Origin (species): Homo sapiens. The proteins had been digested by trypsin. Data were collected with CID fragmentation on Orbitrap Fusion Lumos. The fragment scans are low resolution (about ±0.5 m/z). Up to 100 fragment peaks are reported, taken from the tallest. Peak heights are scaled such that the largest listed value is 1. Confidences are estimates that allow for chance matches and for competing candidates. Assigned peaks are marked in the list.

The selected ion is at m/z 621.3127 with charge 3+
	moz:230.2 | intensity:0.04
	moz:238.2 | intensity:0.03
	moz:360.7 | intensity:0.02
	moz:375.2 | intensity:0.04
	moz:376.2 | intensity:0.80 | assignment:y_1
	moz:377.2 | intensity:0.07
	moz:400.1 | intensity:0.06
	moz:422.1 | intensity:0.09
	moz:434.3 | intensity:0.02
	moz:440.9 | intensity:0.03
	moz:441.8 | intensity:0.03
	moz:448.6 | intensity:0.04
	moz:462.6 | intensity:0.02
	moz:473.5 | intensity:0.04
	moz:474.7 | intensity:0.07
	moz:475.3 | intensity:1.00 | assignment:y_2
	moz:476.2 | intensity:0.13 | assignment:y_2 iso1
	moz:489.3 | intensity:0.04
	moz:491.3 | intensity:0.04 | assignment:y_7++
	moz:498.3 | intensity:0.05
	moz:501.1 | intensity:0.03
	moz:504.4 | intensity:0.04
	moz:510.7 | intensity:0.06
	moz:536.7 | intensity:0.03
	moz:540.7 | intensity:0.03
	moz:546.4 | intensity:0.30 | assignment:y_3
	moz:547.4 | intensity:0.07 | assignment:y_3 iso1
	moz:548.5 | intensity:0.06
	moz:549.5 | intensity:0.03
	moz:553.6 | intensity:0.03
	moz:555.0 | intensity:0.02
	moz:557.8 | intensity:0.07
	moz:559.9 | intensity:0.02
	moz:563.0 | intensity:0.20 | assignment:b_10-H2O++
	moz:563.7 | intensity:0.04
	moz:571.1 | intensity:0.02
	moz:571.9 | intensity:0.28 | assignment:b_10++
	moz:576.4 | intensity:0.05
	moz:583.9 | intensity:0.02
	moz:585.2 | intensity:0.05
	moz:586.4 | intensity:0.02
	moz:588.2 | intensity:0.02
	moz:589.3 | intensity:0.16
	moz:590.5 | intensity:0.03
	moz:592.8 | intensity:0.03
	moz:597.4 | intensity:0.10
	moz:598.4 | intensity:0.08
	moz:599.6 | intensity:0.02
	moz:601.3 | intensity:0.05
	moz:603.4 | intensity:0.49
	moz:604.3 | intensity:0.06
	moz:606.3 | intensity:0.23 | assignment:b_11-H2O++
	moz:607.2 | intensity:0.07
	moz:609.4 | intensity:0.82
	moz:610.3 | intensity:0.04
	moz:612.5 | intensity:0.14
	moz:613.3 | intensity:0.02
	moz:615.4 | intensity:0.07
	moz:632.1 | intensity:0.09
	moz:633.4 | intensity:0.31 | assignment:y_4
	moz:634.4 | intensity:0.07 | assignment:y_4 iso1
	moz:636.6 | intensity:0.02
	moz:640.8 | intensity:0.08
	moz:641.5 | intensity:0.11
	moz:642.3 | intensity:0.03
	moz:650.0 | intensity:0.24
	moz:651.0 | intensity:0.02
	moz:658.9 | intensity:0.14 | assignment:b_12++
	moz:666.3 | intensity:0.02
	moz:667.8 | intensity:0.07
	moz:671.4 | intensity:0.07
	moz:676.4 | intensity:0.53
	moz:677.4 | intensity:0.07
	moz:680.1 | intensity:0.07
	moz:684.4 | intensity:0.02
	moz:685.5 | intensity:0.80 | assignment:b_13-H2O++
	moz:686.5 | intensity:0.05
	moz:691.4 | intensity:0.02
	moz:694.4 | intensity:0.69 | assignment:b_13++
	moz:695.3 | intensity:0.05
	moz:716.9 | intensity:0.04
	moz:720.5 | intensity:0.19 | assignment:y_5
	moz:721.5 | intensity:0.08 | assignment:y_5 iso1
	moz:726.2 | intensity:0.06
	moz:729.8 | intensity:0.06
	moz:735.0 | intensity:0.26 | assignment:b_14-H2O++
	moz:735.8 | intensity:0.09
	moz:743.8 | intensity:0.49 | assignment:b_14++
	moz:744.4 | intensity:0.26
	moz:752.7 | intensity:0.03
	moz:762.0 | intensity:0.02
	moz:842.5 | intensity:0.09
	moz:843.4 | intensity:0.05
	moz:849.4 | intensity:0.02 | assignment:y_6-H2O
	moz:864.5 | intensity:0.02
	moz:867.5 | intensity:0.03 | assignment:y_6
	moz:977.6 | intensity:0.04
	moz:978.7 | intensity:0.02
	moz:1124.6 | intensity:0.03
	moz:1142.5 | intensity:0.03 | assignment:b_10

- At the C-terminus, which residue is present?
  It is lysine (K).

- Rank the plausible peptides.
  EADQTHAQNFSSAVK(tmt) (prob. 0.98)

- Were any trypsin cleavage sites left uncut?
  Missed cleavages: none.

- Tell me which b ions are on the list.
  b10, b12, b13 and b14.

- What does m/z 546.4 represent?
  Ion y_3 is the peak at m/z 546.4: the last 3 residues (AVK), charge 1+.